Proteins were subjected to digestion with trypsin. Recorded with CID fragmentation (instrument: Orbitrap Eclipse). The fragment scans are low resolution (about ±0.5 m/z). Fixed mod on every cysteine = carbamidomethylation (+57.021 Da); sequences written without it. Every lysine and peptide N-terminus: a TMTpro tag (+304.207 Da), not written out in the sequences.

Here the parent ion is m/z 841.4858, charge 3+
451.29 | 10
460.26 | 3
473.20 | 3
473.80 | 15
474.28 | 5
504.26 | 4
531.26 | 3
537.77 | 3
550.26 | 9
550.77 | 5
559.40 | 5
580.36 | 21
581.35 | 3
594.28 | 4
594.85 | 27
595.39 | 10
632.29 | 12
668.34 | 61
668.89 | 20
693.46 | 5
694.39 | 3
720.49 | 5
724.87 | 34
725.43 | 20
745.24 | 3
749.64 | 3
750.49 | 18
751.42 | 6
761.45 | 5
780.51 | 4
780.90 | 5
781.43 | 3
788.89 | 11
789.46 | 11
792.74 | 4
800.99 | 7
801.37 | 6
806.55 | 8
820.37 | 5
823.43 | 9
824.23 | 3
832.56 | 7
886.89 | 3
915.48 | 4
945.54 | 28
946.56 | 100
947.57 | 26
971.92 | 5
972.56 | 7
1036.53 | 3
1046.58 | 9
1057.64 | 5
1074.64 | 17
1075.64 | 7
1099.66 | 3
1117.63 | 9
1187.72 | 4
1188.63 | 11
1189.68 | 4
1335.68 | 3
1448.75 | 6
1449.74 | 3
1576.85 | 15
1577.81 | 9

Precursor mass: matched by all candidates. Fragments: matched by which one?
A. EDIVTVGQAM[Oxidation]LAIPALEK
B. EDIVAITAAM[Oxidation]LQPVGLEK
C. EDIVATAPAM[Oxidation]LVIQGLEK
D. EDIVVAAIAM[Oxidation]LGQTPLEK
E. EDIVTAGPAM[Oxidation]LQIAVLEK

Option B.

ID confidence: firm, 99%
Fragment ions:
m/z 451.29: y(1)
m/z 580.36: y(2)
m/z 693.46: y(3)
m/z 750.49: y(4)
m/z 946.56: y(6)
m/z 1074.64: y(7)
m/z 537.77: y(7) 2+
m/z 1187.72: y(8)
m/z 761.45: b(4)
m/z 945.54: b(6)
m/z 1046.58: b(7)
m/z 1117.63: b(8)
m/z 1188.63: b(9)
m/z 594.85: b(9) 2+
m/z 1335.68: b(10)
m/z 1448.75: b(11)
m/z 724.87: b(11) 2+
m/z 1576.85: b(12)
m/z 788.89: b(12) 2+
m/z 886.89: b(14) 2+
m/z 915.48: b(15) 2+
m/z 1057.64: y(7)-NH3
m/z 531.26: b(2)-H2O
m/z 1099.66: b(8)-H2O
m/z 668.34: b(10) 2+ or y(9) 2+
m/z 581.35: y(2) M+1
m/z 751.42: y(4) M+1
m/z 947.57: y(6) M+1
m/z 1075.64: y(7) M+1
m/z 1189.68: b(9) M+1
m/z 1449.74: b(11) M+1